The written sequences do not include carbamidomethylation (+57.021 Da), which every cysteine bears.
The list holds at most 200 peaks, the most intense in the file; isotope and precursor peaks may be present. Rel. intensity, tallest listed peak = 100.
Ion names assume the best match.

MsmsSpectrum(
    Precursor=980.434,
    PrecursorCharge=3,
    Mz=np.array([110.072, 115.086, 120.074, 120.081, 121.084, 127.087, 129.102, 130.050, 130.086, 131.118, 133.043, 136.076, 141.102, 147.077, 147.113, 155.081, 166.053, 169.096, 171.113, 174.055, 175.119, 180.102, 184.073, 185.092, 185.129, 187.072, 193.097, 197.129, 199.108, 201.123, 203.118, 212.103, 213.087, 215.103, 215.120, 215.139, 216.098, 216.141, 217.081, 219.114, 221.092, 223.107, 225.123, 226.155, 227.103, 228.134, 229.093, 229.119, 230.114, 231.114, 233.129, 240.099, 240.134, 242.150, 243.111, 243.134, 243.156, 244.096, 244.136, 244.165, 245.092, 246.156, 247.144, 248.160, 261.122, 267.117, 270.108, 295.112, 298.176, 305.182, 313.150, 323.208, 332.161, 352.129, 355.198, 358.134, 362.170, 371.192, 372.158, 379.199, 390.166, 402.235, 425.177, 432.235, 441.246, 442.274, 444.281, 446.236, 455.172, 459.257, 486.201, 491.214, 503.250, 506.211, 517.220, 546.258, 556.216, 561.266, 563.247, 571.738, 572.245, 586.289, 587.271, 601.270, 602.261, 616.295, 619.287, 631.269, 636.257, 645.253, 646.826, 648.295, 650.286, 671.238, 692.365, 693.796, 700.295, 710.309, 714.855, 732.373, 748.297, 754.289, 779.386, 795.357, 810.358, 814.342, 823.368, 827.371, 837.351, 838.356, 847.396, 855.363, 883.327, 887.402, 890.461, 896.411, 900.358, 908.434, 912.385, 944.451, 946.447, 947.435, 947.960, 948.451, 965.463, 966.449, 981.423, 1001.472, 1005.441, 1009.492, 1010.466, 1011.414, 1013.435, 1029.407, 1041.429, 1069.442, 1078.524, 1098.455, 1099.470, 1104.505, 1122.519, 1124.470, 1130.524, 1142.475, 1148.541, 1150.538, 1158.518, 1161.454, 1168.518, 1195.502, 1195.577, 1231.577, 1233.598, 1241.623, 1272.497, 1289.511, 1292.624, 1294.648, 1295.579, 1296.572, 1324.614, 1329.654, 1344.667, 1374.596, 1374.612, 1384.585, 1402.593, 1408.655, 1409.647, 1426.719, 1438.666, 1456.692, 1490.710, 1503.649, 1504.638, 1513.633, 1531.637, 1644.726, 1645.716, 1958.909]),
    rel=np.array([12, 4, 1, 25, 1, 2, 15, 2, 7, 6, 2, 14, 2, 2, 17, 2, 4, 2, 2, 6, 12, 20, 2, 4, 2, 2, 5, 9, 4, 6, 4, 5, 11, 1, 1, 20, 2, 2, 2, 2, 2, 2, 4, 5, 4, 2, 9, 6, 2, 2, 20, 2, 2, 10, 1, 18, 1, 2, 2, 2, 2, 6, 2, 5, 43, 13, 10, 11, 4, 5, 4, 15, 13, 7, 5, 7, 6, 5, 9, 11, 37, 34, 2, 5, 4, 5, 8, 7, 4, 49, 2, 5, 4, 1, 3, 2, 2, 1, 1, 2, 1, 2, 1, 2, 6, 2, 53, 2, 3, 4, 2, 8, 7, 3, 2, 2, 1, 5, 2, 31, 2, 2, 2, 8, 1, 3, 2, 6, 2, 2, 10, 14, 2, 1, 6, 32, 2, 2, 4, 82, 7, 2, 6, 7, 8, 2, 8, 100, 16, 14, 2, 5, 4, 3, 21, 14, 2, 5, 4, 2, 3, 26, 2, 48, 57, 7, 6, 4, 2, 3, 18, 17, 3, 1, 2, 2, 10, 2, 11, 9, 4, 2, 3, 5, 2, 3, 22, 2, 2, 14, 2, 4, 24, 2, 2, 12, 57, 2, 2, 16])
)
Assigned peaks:
147.113	y1 +K
248.160	y2 +T
305.182	y3 +G
402.235	y4 +P
459.257	y5 +G
619.287	y6 +C
732.373	y7 +I
847.396	y8 +D
944.451	y9 +P
1001.472	y10 +G
1148.541	y11 +F
1295.579	y12 +M[Oxidation]
648.295	y12(2+)
1408.655	y13 +I
243.134	b2 +LE
371.192	b3 +Q
587.271	b5 +TD
855.363	b7 +MH
912.385	b8 +G
1041.429	b9 +E
1142.475	b10 +T
571.738	b10(2+)
1402.593	b12 +PY
1531.637	b13 +E
1644.726	b14 +I
129.102	y1-H2O
130.086	y1-NH3
441.246	y5-H2O
601.270	y6-H2O
602.261	y6-NH3
1130.524	y11-H2O
1231.577	y12-CH4SO
616.295	y12-CH4SO(2+)
1344.667	y13-CH4SO
225.123	b2-H2O
700.295	b6-H2O
837.351	b7-H2O
1124.470	b10-H2O
1384.585	b12-H2O
1513.633	b13-H2O
215.139	a2
827.371	a7
1013.435	a9
1374.596	a12
1503.649	a13
127.087	internal GP-CO
155.081	internal GP
171.113	internal TP-CO
185.092	internal PD-CO
187.072	internal GE
199.108	internal TP
201.123	internal DI-CO
212.103	internal GPG
213.087	internal PD
217.081	internal TD
229.119	internal DI
230.114	internal QT
233.129	internal PY-CO
261.122	internal PY
267.117	internal M[Oxidation]F-CO
270.108	internal GPD
295.112	internal M[Oxidation]F
313.150	internal GPGT
362.170	internal TPY
372.158	internal PYE-H2O
390.166	internal PYE
425.177	internal HGET
455.172	internal MHGE
486.201	internal PDIC
491.214	internal ETPY
503.250	internal PYEI
650.286	internal PYEIM[Oxidation]
110.072	immonium H
120.081	immonium F
133.043	immonium C(cam)
136.076	immonium Y
121.084	immonium F 13C
216.141	a2 13C
244.136	b2 13C
1296.572	y12 13C
1409.647	y13 13C
1645.716	b14 13C
Best hit: LEQTDMHGETPYEIM[Oxidation]FGPDICGPGTK
Chance of being right: 0.99
Chemical formula: C126H191N31O44S3 | Share of listed intensity explained: 65% | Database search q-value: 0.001 | Protein match: Calreticulin (LOC118281274, A0A2H1WNA6) | Location: 117-142 | Species: Spodoptera frugiperda | Measured neutral mass: 2938.280 Da | Stretches of unproven order: L1-E2, T4-D5, M6-H7, P11-Y12

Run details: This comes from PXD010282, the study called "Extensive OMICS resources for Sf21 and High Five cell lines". Species listed for the study: Spodoptera frugiperda and Trichoplusia ni. Experimental condition: strain: Sf21; material: cells; extract: tryptic peptides, high pH reversed-phase prefractionated; method: MaxQuant Andromeda peak list, HCD FTMS. Digestion: trypsin. Peaks come from MaxQuant's processed lists, in which most multiply charged fragments are given as 1+.